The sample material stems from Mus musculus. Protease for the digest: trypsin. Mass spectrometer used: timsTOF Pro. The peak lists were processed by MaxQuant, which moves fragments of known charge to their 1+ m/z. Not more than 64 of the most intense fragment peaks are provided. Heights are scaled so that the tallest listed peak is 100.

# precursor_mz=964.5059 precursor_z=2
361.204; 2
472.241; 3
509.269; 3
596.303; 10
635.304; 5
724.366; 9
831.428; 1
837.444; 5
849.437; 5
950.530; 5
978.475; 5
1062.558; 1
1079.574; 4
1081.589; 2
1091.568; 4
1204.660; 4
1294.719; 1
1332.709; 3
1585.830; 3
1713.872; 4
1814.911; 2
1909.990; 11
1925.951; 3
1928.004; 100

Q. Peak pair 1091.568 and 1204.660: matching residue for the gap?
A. Between the peaks lies a gap of 113.092, matching leucine or isoleucine (L/I), for which the residue mass is 113.084.

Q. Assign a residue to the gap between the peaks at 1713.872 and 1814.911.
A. With a residue mass of 101.048, threonine (T) matches the gap of 101.039.

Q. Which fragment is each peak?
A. 1928.00 is precursor; 596.30 is y5; 724.37 is y6; 978.48 is b7; 849.44 is b6; 950.53 is y8; 837.44 is y7; 635.30 is b5; 1713.87 is y13; 1091.57 is b8; 1079.57 is y9; 1204.66 is b9; 509.27 is y4; 472.24 is b4; 1332.71 is b10; 1814.91 is y14; 831.43 is b6-H2O; 1062.56 is y9-NH3

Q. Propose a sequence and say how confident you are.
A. LTEQYK(hib)ELLQSFQSK, high, 90%

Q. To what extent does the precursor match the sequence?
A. Error in ppm: +1.8 (calculated m/z 964.5042).

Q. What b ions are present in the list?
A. b4, b5, b6, b7, b8, b9 and b10.

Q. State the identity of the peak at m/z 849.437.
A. At m/z 849.437 the ion is b6, which denotes the first 6 residues (LTEQYK), charge 1+.